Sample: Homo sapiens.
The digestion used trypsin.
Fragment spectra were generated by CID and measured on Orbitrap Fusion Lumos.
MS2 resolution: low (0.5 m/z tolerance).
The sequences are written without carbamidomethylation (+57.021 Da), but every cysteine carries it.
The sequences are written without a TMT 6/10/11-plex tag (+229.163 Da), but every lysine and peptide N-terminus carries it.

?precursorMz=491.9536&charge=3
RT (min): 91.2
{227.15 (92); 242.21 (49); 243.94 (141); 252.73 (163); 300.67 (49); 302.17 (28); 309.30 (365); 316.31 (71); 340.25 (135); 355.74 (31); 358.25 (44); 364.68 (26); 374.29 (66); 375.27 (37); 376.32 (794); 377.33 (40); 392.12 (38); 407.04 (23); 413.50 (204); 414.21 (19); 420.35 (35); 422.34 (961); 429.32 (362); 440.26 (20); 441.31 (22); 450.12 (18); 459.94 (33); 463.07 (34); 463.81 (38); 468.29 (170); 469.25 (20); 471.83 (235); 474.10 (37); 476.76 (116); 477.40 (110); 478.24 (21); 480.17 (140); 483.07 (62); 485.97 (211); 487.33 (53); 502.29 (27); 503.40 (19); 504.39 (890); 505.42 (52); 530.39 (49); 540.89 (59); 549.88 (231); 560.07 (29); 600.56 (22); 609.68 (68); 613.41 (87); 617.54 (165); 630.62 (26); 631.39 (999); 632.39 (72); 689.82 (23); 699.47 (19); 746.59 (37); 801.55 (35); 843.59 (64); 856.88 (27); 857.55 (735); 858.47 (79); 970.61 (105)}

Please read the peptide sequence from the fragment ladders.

Charge 3+ and m/z 491.9536 put the neutral mass of the precursor at 1472.839 Da.

y-ion ladder, read starting at the C-terminus, from H2O plus a proton (19.018):
y1 376.32: +357.30 = K(+229.16)
y2 504.39: +128.07 = Q
y3 617.54: +113.15 = L/I
y4 746.59: +129.05 = E
y5 843.59: +97.00 = P
Between the last y ion and the whole peptide (MH+): 630.26 = a gap that this step does not resolve

b series from the N-terminal end, starting value H+ (1.007):
b2 530.39: +529.38 = a gap, perhaps H + Y, or N + W, after taking off the terminal +229.16
b3 631.39: +101.00 = T
b5 857.55: +226.16 = a gap, perhaps E + P, or L/I + L/I
b6 970.61: +113.06 = L/I
Last b ion to MH+ minus water: 485.23 = a gap, perhaps K(+229.16) + Q

These steps get as far as [gap 529.38]TPELQK, leaving the gaps open. L = Leu or Ile.

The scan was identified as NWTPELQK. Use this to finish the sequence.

[+229.1629]-NW accounts for the 529.38 gap (calc. 529.285).
The whole peptide comes to 1472.839 Da, against 1472.839 measured.

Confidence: almost certain
Labelled peaks:
y2^2+ 252.73
y3^2+ 309.30
a1 316.31
y1 376.32
y1 isotope 377.33
y5-H2O^2+ 413.50
y5^2+ 422.34
b5^2+ 429.32
b6-H2O^2+ 476.76
y2-NH3 487.33
a2 502.29
y2 504.39
y2 isotope 505.42
b2 530.39
b7-H2O^2+ 540.89
b7^2+ 549.88
b3-H2O 613.41
y3 617.54
b3 631.39
b3 isotope 632.39
y4 746.59
y5 843.59
b5 857.55
b5 isotope 858.47
b6 970.61